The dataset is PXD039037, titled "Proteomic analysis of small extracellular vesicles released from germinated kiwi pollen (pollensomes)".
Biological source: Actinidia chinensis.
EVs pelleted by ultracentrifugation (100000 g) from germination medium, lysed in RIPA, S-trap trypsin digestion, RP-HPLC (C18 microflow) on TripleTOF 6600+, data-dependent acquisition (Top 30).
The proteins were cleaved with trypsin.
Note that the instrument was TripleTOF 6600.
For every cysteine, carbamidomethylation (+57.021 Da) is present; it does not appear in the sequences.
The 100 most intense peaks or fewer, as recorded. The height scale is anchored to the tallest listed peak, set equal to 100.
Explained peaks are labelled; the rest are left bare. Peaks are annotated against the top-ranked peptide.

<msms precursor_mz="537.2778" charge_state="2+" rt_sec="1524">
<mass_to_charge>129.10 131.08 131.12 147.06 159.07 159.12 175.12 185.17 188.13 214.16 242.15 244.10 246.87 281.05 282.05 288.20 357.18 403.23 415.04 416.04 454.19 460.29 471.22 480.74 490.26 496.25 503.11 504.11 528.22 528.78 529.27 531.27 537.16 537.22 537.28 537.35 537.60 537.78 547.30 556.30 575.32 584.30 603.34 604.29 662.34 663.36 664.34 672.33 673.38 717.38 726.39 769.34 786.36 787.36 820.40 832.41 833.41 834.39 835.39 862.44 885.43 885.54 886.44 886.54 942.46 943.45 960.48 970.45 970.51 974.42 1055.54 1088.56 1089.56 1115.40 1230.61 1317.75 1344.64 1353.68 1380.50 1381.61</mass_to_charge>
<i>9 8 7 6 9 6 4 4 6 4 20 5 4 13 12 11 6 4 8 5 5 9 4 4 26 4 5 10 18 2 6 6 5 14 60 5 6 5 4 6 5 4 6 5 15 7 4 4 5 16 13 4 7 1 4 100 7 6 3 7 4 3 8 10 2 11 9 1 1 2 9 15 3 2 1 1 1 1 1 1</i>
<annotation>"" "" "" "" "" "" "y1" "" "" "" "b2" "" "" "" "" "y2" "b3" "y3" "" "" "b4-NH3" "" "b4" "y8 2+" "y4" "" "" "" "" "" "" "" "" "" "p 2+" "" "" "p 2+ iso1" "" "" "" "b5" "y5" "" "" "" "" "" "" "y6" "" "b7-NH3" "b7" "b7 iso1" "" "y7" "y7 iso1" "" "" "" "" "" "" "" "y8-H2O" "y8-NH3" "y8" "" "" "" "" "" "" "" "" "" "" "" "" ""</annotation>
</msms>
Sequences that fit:
* LQDNLSDLR - strong, 90%
Elemental formula: C44H76N14O17
Error: -9.5 ppm
Backbone bonds with an ion: 8 of 8
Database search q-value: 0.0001
Taxon: Actinidia chinensis
Neutral mass: 1072.541 Da